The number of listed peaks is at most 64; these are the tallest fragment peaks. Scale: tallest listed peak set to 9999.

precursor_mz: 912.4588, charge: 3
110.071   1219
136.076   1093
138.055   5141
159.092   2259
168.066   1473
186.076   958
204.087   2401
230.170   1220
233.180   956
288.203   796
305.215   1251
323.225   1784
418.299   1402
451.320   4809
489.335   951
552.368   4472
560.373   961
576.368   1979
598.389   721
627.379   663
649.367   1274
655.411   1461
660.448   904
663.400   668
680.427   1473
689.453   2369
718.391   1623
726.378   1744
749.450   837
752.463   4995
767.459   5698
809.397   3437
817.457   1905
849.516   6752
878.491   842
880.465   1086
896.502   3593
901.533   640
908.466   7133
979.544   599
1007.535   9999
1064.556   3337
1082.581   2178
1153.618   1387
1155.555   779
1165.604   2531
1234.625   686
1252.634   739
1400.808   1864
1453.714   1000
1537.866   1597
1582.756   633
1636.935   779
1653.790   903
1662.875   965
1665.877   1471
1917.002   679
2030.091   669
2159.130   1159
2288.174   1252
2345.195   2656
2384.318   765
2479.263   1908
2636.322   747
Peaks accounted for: imm W 159.092, intact tag 305.215, b1 418.299, y1 451.320, b2 489.335, y2 552.368, b3 649.367, y3-NH3 663.400, y3 680.427, y4-H2O 749.450, y4 767.459, b4 809.397, y5-H2O 878.491, a5 880.465, y5 896.502, b5 908.466, a6 979.544, b6 1007.535, b7 1064.556, y6 1082.581, y7 1153.618, b8 1165.604, b9-H2O 1234.625, b9 1252.634, b11 1453.714, b12 1582.756, b13 1653.790
Candidates, best first:
1. [TMTpro]-LAC[Carbamidomethyl]C[Carbamidomethyl]VVGTSNSEAWESQTK[TMTpro] | 0.99
Elemental formula: C103[13C]14H189N27[15N]4O39S2
Theoretical neutral mass: 2734.3551 Da
Precursor mass error: -0.2 ppm
Intensity explained: 52%
Bonds covered: 17 of 18
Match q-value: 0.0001
Protein's organism: Rattus norvegicus
Neutral mass: 2734.355 Da

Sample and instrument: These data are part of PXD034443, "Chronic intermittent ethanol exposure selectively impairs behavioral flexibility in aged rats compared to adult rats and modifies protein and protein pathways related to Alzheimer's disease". The sample comes from Rattus norvegicus. Sample details: material: hippocampus; time: aged (70 weeks old at start); tmt mix: ethanol gavage and water gavage rats; fraction: 3. Digestion: trypsin. Data acquired on Q Exactive HF.